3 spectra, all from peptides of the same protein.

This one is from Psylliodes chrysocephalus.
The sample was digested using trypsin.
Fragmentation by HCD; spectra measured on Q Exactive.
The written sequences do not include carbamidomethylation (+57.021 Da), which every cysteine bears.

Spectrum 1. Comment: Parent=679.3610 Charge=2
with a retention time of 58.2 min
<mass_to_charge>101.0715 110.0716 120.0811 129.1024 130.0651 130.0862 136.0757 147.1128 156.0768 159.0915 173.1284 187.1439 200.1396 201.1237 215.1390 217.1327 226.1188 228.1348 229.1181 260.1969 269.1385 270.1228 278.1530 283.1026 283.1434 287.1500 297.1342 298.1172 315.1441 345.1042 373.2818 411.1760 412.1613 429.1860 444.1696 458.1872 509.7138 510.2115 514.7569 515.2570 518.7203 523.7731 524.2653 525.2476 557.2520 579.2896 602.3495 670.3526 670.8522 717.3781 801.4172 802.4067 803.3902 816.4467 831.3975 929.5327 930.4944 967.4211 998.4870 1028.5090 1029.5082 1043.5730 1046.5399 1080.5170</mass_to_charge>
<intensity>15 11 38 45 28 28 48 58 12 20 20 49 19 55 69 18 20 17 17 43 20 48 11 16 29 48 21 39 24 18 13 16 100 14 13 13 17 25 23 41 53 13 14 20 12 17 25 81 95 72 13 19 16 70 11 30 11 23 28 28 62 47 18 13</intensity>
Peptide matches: {"QWNLVDNDILK": "99%"}
Identified fragments:
101.0715  a1
129.1024  y1-18
130.0862  y1-17
147.1128  y1
159.0915  imm(W)
200.1396  int NL-28
201.1237  int DI-28
228.1348  int NL
229.1181  int DI
260.1969  y2
287.1500  a2
297.1342  b2-18
298.1172  b2-17
315.1441  b2
345.1042  int DND
373.2818  y3
411.1760  b3-18
412.1613  b3-17
429.1860  b3
444.1696  int VDND
458.1872  int DNDI
524.2653  b4-18
525.2476  b4-17
602.3495  y5
670.3526  p-18^2
670.8522  p-17^2
717.3781  y6
816.4467  y7
929.5327  y8
967.4211  b8-18
1043.5730  y9
1080.5170  b9-18

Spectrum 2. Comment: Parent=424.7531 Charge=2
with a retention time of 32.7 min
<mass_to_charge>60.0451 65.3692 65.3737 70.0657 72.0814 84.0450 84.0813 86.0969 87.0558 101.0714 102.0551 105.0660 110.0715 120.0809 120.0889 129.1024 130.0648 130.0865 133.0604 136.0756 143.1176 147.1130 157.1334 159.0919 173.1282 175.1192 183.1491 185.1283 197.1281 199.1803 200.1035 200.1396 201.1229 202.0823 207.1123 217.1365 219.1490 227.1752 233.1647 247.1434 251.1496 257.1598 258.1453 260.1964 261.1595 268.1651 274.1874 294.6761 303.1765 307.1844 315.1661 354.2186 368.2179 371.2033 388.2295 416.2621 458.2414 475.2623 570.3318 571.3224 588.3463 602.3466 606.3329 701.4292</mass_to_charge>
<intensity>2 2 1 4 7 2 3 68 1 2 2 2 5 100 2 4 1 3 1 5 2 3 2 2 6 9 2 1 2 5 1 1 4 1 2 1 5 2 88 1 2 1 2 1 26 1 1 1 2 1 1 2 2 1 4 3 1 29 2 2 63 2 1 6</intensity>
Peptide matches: {"FLLSNVR": "99%"}
Identified fragments:
60.0451  imm(S)
72.0814  imm(V)
86.0969  imm(L/I)
87.0558  imm(N)
120.0809  imm(F)
173.1282  int LS-28
175.1192  y1
199.1803  int LL-28
201.1229  int LS
202.0823  int SN
227.1752  int LL
233.1647  a2
257.1598  y2-17
261.1595  b2
274.1874  y2
294.6761  y5^2
315.1661  int LSN
371.2033  y3-17
388.2295  y3
475.2623  y4
570.3318  y5-18
571.3224  y5-17
588.3463  y5
701.4292  y6

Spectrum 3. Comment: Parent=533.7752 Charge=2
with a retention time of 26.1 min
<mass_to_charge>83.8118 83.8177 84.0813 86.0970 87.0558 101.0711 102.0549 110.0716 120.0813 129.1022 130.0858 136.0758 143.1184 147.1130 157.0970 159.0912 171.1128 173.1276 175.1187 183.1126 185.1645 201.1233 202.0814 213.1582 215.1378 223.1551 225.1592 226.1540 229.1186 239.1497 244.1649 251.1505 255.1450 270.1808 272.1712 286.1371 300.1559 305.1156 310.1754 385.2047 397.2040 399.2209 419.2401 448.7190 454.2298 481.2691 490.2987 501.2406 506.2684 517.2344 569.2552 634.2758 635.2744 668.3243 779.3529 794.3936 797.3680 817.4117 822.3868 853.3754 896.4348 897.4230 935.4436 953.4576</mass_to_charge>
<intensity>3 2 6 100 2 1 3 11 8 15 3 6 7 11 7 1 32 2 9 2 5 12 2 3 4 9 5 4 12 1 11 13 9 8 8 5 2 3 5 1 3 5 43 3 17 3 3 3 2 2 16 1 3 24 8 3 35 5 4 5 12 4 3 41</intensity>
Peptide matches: {"IGVEVDGSYK": "99%"}
Identified fragments:
84.0813  imm(K-17)
86.0970  imm(L/I)
102.0549  imm(E)
129.1022  y1-18
130.0858  y1-17
136.0758  imm(Y)
143.1184  a2
147.1130  y1
157.0970  int GV
171.1128  b2
201.1233  int VE-28
229.1186  int VE
270.1808  b3
286.1371  int GVE
310.1754  y2
385.2047  int GVEV
397.2040  y3
399.2209  b4
448.7190  y8^2
454.2298  y4
569.2552  y5
668.3243  y6
779.3529  y7-18
797.3680  y7
896.4348  y8
935.4436  y9-18
953.4576  y9

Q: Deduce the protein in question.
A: 1,4-alpha-glucan branching enzyme (PSYICH_LOCUS12677, A0A9P0GJT3).

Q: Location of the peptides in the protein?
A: FLLSNVR (331-337), QWNLVDNDILK (560-570), IGVEVDGSYK (632-641).

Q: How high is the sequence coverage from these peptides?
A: Of the 692 residues in the protein, the peptides cover 28, or 4%.